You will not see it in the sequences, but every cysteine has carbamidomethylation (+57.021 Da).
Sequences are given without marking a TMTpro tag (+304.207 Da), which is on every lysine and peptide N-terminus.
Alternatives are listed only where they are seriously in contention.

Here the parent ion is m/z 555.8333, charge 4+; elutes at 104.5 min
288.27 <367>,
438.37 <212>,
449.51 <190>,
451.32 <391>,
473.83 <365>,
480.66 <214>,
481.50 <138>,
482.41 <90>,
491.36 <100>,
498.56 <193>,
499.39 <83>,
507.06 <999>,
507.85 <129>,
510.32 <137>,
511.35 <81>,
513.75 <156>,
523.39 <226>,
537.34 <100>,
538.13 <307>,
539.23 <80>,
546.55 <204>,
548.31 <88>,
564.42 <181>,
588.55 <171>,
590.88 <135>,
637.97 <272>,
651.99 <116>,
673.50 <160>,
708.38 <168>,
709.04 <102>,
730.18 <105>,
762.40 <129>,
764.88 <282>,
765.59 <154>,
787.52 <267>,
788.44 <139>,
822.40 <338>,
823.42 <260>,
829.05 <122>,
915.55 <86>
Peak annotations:
* 451.32 = y1
* 473.83 = b6^2
* 523.39 = b7^2
* 548.31 = b2
* 564.42 = y2
* 588.55 = y7^2
* 637.97 = y8^2
* 651.99 = b9^2
* 673.50 = y9^2
* 708.38 = b10^2
* 730.18 = y10^2
* 762.40 = b4
* 764.88 = b11^2
* 787.52 = y11^2 or y4-H2O
* 829.05 = b12^2
Proposed peptide: DQVDIAVQELLQLK
Confidence: near certain
Chemical formula: C87[13C]14H172N20[15N]4O30 | Calculated mass: 2219.3022 Da | Mass error: +0.8 ppm | Matched intensity: 38% | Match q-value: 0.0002 | Source protein: Bifunctional glutamate/proline--tRNA ligase (EPRS1, P07814) | Location: 926-939 | Taxon: Homo sapiens | Observed mass: 2219.304 Da

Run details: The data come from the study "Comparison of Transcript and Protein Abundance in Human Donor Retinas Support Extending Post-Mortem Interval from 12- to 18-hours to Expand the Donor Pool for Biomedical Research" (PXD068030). In terms of species, the sample is from Homo sapiens. The sample: material: retina (macular punch inferior to fovea); mixed in multiplex: post-mortem interval 12 h and 18 h, 7 donors; fraction: high pH fraction 29% acetonitrile. The proteins were cleaved with trypsin. Acquired on Orbitrap Eclipse with CID. MS2 resolution: low (0.5 m/z tolerance).